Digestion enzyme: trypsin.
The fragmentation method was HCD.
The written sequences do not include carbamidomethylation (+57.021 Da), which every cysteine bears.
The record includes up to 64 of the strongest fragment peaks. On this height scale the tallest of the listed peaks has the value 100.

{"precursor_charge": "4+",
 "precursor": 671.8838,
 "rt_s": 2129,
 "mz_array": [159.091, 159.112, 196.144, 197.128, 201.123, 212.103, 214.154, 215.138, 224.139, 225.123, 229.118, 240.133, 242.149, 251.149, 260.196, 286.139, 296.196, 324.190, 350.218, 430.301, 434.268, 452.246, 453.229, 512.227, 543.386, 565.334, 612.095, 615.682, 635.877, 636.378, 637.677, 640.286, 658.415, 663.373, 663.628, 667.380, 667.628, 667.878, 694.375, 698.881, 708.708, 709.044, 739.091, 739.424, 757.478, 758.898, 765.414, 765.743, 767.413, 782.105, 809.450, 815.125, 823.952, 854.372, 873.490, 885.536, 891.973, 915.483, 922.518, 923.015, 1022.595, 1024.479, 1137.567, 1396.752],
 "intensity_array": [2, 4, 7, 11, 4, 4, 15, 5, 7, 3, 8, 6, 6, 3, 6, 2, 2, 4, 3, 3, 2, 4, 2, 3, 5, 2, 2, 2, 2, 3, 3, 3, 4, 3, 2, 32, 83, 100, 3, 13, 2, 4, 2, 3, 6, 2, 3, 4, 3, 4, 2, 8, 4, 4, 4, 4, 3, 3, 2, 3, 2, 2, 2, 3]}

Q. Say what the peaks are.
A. 667.878 (prec-NH3++++ isotope), 667.628 (prec-NH3++++), 667.380 (prec-H2O++++), 214.154 (a2), 698.881 (y12++), 229.118 (int(VE)), 815.125 (y21+++), 224.139 (b2-H2O), 260.196 (y2), 757.478 (y7), 242.149 (b2), 543.386 (y5), 823.952 (y14++), 658.415 (y6), 452.246 (b4-H2O), 324.190 (b3-NH3), 782.105 (y20+++), 201.123 (int(VE-CO)), 873.490 (y15++), 212.103 (int(PN)), 885.536 (y8), 1396.752 (y12), 430.301 (y4), 767.413 (y13++), 636.378 (b11-H2O++ isotope), 225.123 (b2-NH3), 923.015 (y16++), 350.218 (int(VLH)), 739.424 (y19+++ isotope), 640.286 (int(PNYHQ)), 251.149 (int(LH)), 694.375 (b6-H2O), 891.973 (b15-NH3++), 512.227 (int(HPNY)), 453.229 (b4-NH3), 1022.595 (y9), 434.268 (y8-H2O++), 635.877 (b11-H2O++), 922.518 (b8-NH3), 615.682 (y16+++), 758.898 (y13-NH3++), 565.334 (b5-H2O), 286.139 (int(DIG)), 739.091 (y19+++)

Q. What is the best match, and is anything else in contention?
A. QLVEIEKVVLHPNYHQVDIGLIK, 99%

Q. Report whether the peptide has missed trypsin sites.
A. Yes, 1; the enzyme did not cut after K7.

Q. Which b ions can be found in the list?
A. b2.

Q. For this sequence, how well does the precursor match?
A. Calculated m/z 671.8838 implies an error of 0.0 ppm.